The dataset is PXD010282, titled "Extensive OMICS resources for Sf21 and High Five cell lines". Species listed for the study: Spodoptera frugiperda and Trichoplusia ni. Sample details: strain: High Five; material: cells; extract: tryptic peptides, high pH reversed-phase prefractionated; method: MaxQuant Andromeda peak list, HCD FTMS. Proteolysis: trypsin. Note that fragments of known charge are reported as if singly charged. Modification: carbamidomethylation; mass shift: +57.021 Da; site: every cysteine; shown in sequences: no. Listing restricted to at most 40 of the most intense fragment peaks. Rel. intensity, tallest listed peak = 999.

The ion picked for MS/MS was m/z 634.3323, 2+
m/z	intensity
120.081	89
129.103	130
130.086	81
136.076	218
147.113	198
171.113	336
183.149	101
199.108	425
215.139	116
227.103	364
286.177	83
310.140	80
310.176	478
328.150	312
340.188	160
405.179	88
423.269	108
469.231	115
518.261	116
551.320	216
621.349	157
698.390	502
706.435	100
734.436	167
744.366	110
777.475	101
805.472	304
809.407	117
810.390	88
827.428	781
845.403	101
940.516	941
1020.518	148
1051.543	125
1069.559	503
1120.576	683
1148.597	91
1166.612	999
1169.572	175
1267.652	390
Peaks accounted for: 147.113 [y1]; 310.176 [y2]; 551.320 [y5]; 698.390 [y6]; 827.428 [y7]; 940.516 [y8]; 1069.559 [y9]; 1166.612 [y10]; 199.108 [b2]; 328.150 [b3]; 845.403 [b8]; 129.103 [y1-H2O]; 130.086 [y1-NH3]; 1051.543 [y9-H2O]; 1148.597 [y10-H2O]; 310.140 [b3-H2O]; 171.113 [a2]; 1267.652 [prec]; 227.103 [int PE]; 340.188 [int PEL]; 405.179 [int EFGA]; 469.231 [int PELE]; 120.081 [imm. F]; 136.076 [imm. Y]
Call: TPELEFGAIYK (confidence 99%)
Modified residues: none; Chemical formula: C60H90N12O18; Explained intensity: 74%; Bond coverage: 9 of 10; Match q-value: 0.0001